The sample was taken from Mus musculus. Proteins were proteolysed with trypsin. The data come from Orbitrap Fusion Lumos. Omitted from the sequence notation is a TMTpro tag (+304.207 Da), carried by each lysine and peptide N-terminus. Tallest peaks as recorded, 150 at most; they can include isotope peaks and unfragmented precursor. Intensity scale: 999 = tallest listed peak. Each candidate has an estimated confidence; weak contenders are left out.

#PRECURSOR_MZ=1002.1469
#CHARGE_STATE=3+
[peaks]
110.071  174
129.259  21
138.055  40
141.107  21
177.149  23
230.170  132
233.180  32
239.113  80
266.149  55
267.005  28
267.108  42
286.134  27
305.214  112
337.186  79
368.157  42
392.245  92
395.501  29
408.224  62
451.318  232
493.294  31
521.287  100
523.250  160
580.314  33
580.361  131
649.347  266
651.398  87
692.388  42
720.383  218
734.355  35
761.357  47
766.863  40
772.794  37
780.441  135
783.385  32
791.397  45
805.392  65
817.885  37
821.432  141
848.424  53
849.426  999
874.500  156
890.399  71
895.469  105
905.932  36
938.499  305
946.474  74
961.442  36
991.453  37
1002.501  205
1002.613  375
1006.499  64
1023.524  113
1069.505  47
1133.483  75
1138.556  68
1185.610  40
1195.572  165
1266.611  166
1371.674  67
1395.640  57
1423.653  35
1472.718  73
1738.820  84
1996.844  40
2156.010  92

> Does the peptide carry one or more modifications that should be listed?
Yes. To report: deamidation on N19.

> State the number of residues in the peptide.
23 residues long.

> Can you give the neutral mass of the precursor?
Applying (m/z − 1.00728) × 3 yields 3003.419 Da.

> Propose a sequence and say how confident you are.
1) SEQAEPPAAADTHEAGDQN[Deamidated]EAEK - 99%

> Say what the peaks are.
[(451.318, "y1"), (580.361, "y2"), (651.398, "y3"), (780.441, "y4"), (895.469, "y5"), (1023.524, "y6"), (1138.556, "y7"), (1195.572, "y8"), (1266.611, "y9"), (1395.640, "y10"), (766.863, "y11 2+"), (2156.010, "y18"), (392.245, "b1"), (521.287, "b2"), (649.347, "b3"), (720.383, "b4"), (849.426, "b5"), (946.474, "b6"), (1185.610, "b9"), (1371.674, "b11"), (1472.718, "b12"), (805.392, "b13 2+"), (1738.820, "b14"), (991.453, "b17 2+"), (1006.499, "y6-NH3"), (1069.505, "y18-H2O 2+"), (493.294, "a2"), (692.388, "a4"), (821.432, "a5"), (239.113, "internal TH"), (266.149, "internal PPA"), (267.108, "internal HE"), (337.186, "internal PPAA"), (368.157, "internal THE"), (408.224, "internal PPAAA"), (523.250, "internal PPAAAD"), (110.071, "imm(H)"), (305.214, "whole tag")]

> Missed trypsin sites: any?
The peptide contains none.